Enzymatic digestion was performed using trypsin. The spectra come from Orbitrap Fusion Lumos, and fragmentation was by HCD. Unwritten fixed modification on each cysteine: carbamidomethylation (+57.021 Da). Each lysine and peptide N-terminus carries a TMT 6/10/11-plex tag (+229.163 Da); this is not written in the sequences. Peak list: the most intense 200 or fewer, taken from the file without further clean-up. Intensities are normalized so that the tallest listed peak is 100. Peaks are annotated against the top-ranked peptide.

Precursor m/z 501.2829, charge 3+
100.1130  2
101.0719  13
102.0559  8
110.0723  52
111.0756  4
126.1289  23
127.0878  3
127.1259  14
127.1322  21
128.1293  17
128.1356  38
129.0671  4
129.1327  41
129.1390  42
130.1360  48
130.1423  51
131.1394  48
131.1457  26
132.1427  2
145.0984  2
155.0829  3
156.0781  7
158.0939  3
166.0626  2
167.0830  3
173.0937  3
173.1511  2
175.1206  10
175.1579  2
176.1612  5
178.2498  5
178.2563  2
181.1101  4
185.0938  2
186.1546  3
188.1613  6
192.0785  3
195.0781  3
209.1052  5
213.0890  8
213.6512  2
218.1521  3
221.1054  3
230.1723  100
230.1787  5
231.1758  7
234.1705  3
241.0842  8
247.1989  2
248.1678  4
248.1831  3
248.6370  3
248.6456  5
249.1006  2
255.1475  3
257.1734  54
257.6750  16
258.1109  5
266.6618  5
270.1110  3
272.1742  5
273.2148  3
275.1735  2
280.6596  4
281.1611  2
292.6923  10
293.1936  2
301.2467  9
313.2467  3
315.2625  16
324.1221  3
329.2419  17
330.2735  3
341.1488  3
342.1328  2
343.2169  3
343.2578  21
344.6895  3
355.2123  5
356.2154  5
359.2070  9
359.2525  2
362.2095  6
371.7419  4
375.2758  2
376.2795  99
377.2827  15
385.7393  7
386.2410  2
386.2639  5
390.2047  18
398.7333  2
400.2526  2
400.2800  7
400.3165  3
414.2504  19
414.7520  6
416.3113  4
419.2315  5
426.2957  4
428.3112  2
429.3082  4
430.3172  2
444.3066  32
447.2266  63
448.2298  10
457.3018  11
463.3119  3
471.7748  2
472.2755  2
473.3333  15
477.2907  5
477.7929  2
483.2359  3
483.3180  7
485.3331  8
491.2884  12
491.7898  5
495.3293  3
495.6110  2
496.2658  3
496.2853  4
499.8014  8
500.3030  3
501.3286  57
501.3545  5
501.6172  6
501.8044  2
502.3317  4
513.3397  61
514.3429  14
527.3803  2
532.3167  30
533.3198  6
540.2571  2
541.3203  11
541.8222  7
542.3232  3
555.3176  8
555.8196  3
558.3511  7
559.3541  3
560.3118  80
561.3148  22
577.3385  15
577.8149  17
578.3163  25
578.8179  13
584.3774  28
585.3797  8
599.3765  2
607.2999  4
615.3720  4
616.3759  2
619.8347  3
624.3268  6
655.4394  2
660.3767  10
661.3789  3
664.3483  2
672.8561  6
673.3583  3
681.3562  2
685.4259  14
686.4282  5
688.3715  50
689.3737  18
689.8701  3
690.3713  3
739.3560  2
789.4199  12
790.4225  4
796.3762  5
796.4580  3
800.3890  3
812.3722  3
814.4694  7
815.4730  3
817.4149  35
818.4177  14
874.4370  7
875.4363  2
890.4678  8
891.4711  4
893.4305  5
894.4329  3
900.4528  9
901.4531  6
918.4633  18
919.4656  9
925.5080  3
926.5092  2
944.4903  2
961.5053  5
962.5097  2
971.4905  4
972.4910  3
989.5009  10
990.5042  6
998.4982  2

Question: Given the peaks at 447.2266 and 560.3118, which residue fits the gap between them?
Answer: The residue matching the gap of 113.0852 is leucine or isoleucine (L/I), residue mass 113.0841.

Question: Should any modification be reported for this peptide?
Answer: No.

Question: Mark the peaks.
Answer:
mz,ion
376.2795,y1 +K
513.3397,y2 +H
257.1734,y2++
584.3774,y3 +A
292.6923,y3++
685.4259,y4 +T
343.2169,y4++
814.4694,y5 +E
390.2047,b1 +C
447.2266,b2 +G
560.3118,b3 +L
688.3715,b4 +Q
817.4149,b5 +E
918.4633,b6 +T
989.5009,b7 +A
359.2525,y1-NH3
495.3293,y2-H2O
796.4580,y5-H2O
398.7333,y5-H2O++
925.5080,y6-NH3
800.3890,b5-NH3
900.4528,b6-H2O
971.4905,b7-H2O
362.2095,a1
419.2315,a2
532.3167,a3
660.3767,a4
789.4199,a5
890.4678,a6
961.5053,a7
495.6110,parent-NH3+++
145.0984,internal TA-CO
155.0829,internal TA-H2O
173.0937,internal TA
181.1101,internal AH-CO
209.1052,internal AH
258.1109,internal QE
101.0719,imm(Q)
102.0559,imm(E)
110.0723,imm(H)
230.1723,intact tag
126.1289,tag reporter
127.1259,tag reporter
127.1322,tag reporter
128.1293,tag reporter
128.1356,tag reporter
129.1327,tag reporter
129.1390,tag reporter
130.1360,tag reporter
130.1423,tag reporter
131.1394,tag reporter
131.1457,tag reporter
111.0756,imm(H) iso1
132.1427,tag reporter iso1
231.1758,intact tag iso1
257.6750,y2++ iso1
293.1936,y3++ iso1
377.2827,y1 iso1
448.2298,b2 iso1
514.3429,y2 iso1
533.3198,a3 iso1
561.3148,b3 iso1
585.3797,y3 iso1
661.3789,a4 iso1
686.4282,y4 iso1
689.3737,b4 iso1
690.3713,b4 iso2
790.4225,a5 iso1
815.4730,y5 iso1
818.4177,b5 iso1
891.4711,a6 iso1
901.4531,b6-H2O iso1
919.4656,b6 iso1
926.5092,y6-NH3 iso1
962.5097,a7 iso1
972.4910,b7-H2O iso1
990.5042,b7 iso1

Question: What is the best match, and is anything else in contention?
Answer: CGLQETAHK
Assignment confidence: firm, 99%

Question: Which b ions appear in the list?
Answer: b1, b2, b3, b4, b5, b6 and b7.

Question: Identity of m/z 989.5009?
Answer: The peak at m/z 989.5009 belongs to b7, i.e. the first 7 residues (CGLQETA), charge 1+.